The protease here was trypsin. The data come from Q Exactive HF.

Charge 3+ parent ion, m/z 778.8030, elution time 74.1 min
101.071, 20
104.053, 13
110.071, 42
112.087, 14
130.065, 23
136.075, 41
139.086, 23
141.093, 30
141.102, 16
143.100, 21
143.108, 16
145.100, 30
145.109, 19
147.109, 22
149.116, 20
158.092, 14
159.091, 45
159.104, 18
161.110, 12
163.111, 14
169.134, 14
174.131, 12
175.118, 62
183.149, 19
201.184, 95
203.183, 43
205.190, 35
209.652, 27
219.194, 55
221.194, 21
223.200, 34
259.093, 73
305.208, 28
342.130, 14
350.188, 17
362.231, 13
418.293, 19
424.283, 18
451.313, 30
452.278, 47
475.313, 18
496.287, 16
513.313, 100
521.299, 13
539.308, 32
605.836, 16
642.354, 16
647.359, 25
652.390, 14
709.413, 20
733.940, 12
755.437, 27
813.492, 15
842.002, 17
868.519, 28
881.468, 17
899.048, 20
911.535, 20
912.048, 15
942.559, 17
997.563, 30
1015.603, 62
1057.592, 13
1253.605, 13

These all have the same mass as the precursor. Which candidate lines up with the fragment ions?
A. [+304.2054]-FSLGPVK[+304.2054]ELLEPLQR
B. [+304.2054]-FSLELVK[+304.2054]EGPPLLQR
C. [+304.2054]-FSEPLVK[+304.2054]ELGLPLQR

Best fit: A
Matching the b and y ions to the spectrum gives 14 for A, 6 for B and 5 for C.

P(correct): 99%
Ions assigned:
y1 175.118
y4 513.313
y5 642.354
y6 755.437
y7 868.519
y8 997.563
y11(2+) 813.492
y12(2+) 842.002
b1 452.278
b2 539.308
b3 652.390
b4 709.413
b8(2+) 733.940
b11(2+) 911.535
y1-NH3 158.092
y4-NH3 496.287
b2-H2O 521.299
a1 424.283
immonium Q 101.071
immonium R-NH3 112.087
intact tag 305.208